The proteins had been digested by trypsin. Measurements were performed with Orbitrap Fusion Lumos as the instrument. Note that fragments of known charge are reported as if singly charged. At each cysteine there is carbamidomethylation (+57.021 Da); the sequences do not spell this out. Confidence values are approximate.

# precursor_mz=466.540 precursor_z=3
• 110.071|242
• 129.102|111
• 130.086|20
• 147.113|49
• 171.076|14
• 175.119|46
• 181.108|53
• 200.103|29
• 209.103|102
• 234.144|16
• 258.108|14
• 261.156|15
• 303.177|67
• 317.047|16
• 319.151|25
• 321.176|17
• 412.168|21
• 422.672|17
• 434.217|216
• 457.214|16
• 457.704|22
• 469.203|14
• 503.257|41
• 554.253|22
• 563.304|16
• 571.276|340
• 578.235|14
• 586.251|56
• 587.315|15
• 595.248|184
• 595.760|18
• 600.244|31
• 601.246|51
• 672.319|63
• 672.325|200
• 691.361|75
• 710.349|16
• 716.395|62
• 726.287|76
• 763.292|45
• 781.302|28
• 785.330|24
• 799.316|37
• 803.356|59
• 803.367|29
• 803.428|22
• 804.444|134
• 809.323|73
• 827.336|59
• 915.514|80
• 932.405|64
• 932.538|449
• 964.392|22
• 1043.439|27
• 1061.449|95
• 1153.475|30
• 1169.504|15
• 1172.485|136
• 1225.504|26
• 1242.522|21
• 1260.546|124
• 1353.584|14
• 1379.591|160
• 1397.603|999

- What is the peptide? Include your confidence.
  HAQEEMTHMQR [0.99]

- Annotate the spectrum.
  175.119  y1 +R
303.177  y2 +Q
434.217  y3 +M
571.276  y4 +H
672.325  y5 +T
803.367  y6 +M
932.405  y7 +E
1061.449  y8 +E
1260.546  y10 +AQ
209.103  b2 +HA
595.248  b5 +QEE
726.287  b6 +M
827.336  b7 +T
964.392  b8 +H
554.253  y4-NH3
457.704  y7-H2O++
1043.439  y8-H2O
1172.485  y9-NH3
586.251  y9-H2O++
319.151  b3-H2O
809.323  b7-H2O
181.108  a2
1397.603  prec
200.103  internal AQ
258.108  internal QE
110.071  imm. H

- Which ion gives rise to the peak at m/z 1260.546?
  The signal at m/z 1260.546 is annotated y10: the last 10 residues (AQEEMTHMQR), charge 1+.

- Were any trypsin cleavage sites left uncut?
  None.

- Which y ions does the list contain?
  y1, y2, y3, y4, y5, y6, y7, y8 and y10.